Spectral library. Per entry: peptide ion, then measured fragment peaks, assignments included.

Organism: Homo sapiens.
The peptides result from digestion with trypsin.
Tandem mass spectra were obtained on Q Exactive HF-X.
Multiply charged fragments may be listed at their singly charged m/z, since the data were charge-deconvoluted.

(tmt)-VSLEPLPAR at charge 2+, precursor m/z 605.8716
> 110.071		8
> 120.081		7
> 158.093		7 "y1-NH3"
> 169.098		8
> 173.150		6
> 175.119		48 "y1"
> 186.124		8
> 186.153		6
> 188.160		6
> 204.135		7
> 214.116		8
> 229.130		5 "y2-NH3"
> 230.171		100 "cleaved tag"
> 248.181		8
> 301.244		15 "a1"
> 326.183		30 "y3-NH3"
> 329.239		16 "b1"
> 343.210		8 "y3"
> 376.277		6
> 377.240		12
> 416.271		13 "b2"
> 490.324		16
> 529.356		13 "b3"
> 535.312		9
> 553.347		38 "y5"
> 578.374		7
> 590.351		10
> 603.408		12
> 607.858		9
> 659.402		6
> 662.392		8
> 755.452		8 "b5"
> 868.537		10 "b6"
> 882.507		14 "y8"
> 1052.610		16
> 1055.623		33
> 1214.709		11
> 1314.788		33
> 1658.969		9
> 1661.977		11
Match probability: 99%

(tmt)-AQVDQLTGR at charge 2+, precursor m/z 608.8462
> 101.071		14 "imm. Q"
> 102.055		6
> 104.053		10
> 110.071		20
> 112.087		9 "imm. R-NH3"
> 113.071		6
> 136.076		20
> 158.093		18 "y1-NH3"
> 173.150		7
> 175.119		36 "y1"
> 186.153		7
> 188.160		7
> 214.245		5
> 215.114		8 "y2-NH3"
> 230.171		95 "cleaved tag"
> 244.094		5
> 248.148		8
> 273.213		12 "a1"
> 301.208		19 "b1"
> 316.162		9 "y3-NH3"
> 367.230		15
> 376.277		8
> 429.267		23 "b2"
> 528.336		12 "b3"
> 552.311		41
> 556.322		6 "y5-H2O"
> 557.305		6 "y5-NH3"
> 574.332		41 "y5"
> 623.384		29
> 643.363		48 "b4"
> 651.379		30
> 689.359		6 "y6"
> 771.422		27 "b5"
> 782.420		11
> 884.506		6 "b6"
> 916.488		7 "y8"
> 987.524		7
> 1058.559		24
> 1061.569		46
> 1216.687		100 "p"
Match probability: 99%

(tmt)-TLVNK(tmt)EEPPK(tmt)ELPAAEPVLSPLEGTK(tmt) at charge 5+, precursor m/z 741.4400
> 102.055		4 "imm. E"
> 110.072		5
> 169.134		13 "int(PV-CO)"
> 183.150		22 "int(LP-CO)"
> 185.092		4 "int(SP)"
> 197.129		10 "int(PV)"
> 211.145		12 "int(LP)"
> 230.171		23 "cleaved tag"
> 248.181		5
> 280.168		3
> 340.187		5 "int(ELP)"
> 369.178		4 "int(PAAE)"
> 376.277		15 "y1"
> 428.783		4
> 477.325		8 "y2"
> 516.336		5 "y3-H2O"
> 534.346		33 "y3"
> 645.379		8 "y4-H2O"
> 663.389		23 "y4"
> 776.474		7 "y5"
> 855.516		6 "y6-H2O"
> 873.527		22 "y6"
> 960.559		4 "y7"
> 1143.717		6 "b6"
> 1272.760		22 "b7"
> 1953.168		19 "b11"
> 2038.259		5 "a12"
> 2066.253		41 "b12"
> 2163.306		4 "b13"
> 2206.351		5 "a14"
> 2222.857		4
> 2234.344		25 "b14"
> 2277.387		5 "a15"
> 2305.381		30 "b15"
> 2406.429		13 "a16"
> 2416.392		4 "b16-H2O"
> 2434.423		100 "b16"
> 2531.476		31 "b17"
> 2602.553		5 "a18"
> 2630.544		20 "b18"
Match probability: 99%